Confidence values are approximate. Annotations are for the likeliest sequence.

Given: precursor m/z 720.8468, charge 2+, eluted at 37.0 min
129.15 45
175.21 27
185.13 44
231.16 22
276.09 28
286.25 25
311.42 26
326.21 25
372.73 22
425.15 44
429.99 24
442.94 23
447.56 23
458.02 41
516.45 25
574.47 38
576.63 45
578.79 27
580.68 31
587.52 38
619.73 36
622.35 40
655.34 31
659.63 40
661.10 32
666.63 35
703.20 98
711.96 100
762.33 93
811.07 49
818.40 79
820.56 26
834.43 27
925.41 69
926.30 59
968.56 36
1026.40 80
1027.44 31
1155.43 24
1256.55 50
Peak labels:
- 276.09: y2
- 661.10: y6
- 762.33: y7
- 925.41: y8
- 1026.40: y9
- 1155.43: y10
- 1256.55: y11
- 185.13: b2
- 286.25: b3
- 129.15: y1-H2O
- 372.73: y7-H2O 2+
- 711.96: precursor-H2O 2+
- 1027.44: y9 M+1
Best candidate: LATETYTDVNGEK [0.99]
Formula: C61H97N15O25 | Precursor mass error: +0.7 ppm | Explained intensity: 39% | Bond coverage: 7 of 12 | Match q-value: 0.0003 | Organism: Danio rerio | Residues the ladder does not order: L1-A2, D8-G11, E12-K13

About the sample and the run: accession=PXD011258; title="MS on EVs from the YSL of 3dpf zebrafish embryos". Organism(s): Danio rerio. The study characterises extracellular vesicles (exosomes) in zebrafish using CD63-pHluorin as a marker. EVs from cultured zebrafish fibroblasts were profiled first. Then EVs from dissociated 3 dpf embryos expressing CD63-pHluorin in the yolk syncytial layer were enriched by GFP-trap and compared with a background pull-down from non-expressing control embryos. Experimental condition: material: extracellular vesicles. The sample was digested using trypsin. Instrument: LTQ Orbitrap, HCD. Expect fragment mass errors of up to 0.5 m/z.